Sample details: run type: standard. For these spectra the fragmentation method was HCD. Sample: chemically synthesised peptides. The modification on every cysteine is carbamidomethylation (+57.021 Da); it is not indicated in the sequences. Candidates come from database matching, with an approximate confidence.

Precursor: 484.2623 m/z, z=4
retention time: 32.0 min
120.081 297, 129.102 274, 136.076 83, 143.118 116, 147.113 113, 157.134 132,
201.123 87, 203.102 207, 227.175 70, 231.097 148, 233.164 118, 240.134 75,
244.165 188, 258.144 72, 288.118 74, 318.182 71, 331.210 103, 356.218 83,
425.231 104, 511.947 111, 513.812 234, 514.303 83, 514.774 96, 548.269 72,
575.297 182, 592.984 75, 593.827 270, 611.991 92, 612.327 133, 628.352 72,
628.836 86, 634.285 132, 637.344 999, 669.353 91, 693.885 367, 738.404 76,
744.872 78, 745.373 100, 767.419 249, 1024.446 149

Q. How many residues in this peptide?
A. The peptide is 17 residues long.

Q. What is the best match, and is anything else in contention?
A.
1) TEGLFISCSAVRVKPNR | confident, 99%

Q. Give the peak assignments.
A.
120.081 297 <imm(F)>, 129.102 274 <unassigned>, 136.076 83 <unassigned>, 143.118 116 <unassigned>, 147.113 113 <unassigned>, 157.134 132 <unassigned>,
201.123 87 <int IS>, 203.102 207 <a2>, 227.175 70 <unassigned>, 231.097 148 <b2>, 233.164 118 <unassigned>, 240.134 75 <int SAV-H2O>,
244.165 188 <unassigned>, 258.144 72 <int SAV>, 288.118 74 <b3>, 318.182 71 <int GLF>, 331.210 103 <unassigned>, 356.218 83 <unassigned>,
425.231 104 <y11+++>, 511.947 111 <y13+++>, 513.812 234 <y9++>, 514.303 83 <unassigned>, 514.774 96 <unassigned>, 548.269 72 <b5>,
575.297 182 <unassigned>, 592.984 75 <unassigned>, 593.827 270 <y10++>, 611.991 92 <unassigned>, 612.327 133 <unassigned>, 628.352 72 <unassigned>,
628.836 86 <y11-NH3++>, 634.285 132 <unassigned>, 637.344 999 <y11++>, 669.353 91 <unassigned>, 693.885 367 <y12++>, 738.404 76 <unassigned>,
744.872 78 <unassigned>, 745.373 100 <unassigned>, 767.419 249 <y13++>, 1024.446 149 <unassigned>